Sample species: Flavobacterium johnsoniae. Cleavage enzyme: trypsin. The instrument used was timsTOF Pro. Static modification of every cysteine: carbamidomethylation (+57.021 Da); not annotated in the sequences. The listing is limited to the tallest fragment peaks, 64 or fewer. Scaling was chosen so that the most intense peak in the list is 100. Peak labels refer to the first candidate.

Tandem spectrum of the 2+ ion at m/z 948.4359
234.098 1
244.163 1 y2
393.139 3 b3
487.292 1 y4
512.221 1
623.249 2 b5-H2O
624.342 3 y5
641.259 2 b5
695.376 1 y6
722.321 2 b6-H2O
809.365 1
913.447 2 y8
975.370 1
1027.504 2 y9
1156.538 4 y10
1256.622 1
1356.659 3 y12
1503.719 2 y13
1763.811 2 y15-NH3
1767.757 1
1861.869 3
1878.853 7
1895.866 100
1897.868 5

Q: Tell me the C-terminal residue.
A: Lysine, i.e. K.

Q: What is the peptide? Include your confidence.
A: DYNFTVENMSAHDKPK (99%)